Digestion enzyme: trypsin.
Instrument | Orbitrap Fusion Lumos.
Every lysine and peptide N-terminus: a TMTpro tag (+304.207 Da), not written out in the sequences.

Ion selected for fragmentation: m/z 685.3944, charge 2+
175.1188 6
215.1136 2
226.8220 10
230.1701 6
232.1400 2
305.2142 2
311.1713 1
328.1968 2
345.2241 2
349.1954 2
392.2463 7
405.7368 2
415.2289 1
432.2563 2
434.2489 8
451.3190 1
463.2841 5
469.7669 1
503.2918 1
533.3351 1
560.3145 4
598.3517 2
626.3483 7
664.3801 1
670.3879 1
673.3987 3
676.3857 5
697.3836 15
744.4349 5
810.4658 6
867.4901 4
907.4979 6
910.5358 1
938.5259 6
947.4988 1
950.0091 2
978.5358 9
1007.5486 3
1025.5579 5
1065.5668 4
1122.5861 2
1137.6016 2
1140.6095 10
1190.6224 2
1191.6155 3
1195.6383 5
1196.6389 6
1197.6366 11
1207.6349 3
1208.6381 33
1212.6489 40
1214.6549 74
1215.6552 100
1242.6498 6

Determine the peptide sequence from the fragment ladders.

At charge 2+, a precursor m/z of 685.3944 gives a neutral mass of 1368.774 Da.

y fragments, read from the C-terminus, starting with one water and one proton (19.018):
y1 175.1188: +156.1010 = R
y2 232.1400: +57.0212 = G
y3 345.2241: +113.0841 = L/I
y4 432.2563: +87.0322 = S
y5 503.2918: +71.0355 = A
y6 560.3145: +57.0227 = G
y7 673.3987: +113.0842 = L/I
y8 744.4349: +71.0362 = A
y9 907.4979: +163.0630 = Y
y10 978.5358: +71.0379 = A
From the final y ion to the whole peptide (MH+): 391.25 = S with the terminal +304.21

b fragments, read from the N-terminus, starting with one proton (1.007):
b1 392.2463: +391.2390 = S with the terminal +304.21
b2 463.2841: +71.0378 = A
b3 626.3483: +163.0642 = Y
b4 697.3836: +71.0353 = A
b5 810.4658: +113.0822 = L/I
b6 867.4901: +57.0243 = G
b7 938.5259: +71.0358 = A
b8 1025.5579: +87.0320 = S
Last b ion to whole peptide (MH+, less water): 326.21 = residues not identified by this step

Matched to SAYALGASLGR, 1368.769 Da calc. The masses do not tell L from I, so that choice is not read from the ladders.

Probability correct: 0.99
Interpreted peaks: y1 at 175.1188 | y2-NH3 at 215.1136 | y2 at 232.1400 | tag ion at 305.2142 | y3-NH3 at 328.1968 | y3 at 345.2241 | b1 at 392.2463 | y4-NH3 at 415.2289 | y4 at 432.2563 | b2 at 463.2841 | y5 at 503.2918 | y6 at 560.3145 | a3 at 598.3517 | b3 at 626.3483 | y7 at 673.3987 | parent-H2O(2+) at 676.3857 | b4 at 697.3836 | y8 at 744.4349 | b5 at 810.4658 | b6 at 867.4901 | y9 at 907.4979 | a7 at 910.5358 | b7 at 938.5259 | y10 at 978.5358 | b8-H2O at 1007.5486 | b8 at 1025.5579